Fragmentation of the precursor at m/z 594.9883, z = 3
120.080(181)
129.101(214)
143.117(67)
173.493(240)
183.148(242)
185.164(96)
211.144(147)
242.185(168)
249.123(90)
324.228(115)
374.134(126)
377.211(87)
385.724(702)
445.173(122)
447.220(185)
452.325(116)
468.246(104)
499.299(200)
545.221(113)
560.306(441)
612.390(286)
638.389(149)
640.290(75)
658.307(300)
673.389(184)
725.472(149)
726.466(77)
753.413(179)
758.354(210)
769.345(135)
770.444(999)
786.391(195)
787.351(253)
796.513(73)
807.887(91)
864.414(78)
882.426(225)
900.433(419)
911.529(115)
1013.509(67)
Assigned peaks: y4 447.220, y5 +L 560.306, y6 +I 673.389, y7 +P 770.444, y7(2+) 385.724, b6 658.307, b7 +E 787.351, b8 +L 900.433, b9 +L 1013.509, y7-17 753.413, y7-17(2+) 377.211, b4-18 468.246, b6-18 640.290, b7-18 769.345, b8-18 882.426, int(LP-28) 183.148, int(LP) 211.144, int(LK) 242.185, int(LLP) 324.228, int(PILK) 452.325, int(PILKGE) 638.389
Likeliest peptide: ELKDN[Deamidated]GELLPILKGEN (confidence 85%)
Elemental formula: C78H131N19O28 | Error: +1.1 ppm | Explained intensity: 66% | Backbone bonds with an ion: 7 of 15 | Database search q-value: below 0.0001 | Protein: Glutaredoxin-3 (Glrx3, Q9CQM9) | Location: 322-337 | Protein's organism: Mus musculus | Measured neutral mass: 1781.943 Da

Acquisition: The sample under study is from Mus musculus. The peptides come from proteins digested with trypsin. Acquisition details: instrument Orbitrap Fusion Lumos, fragmentation HCD.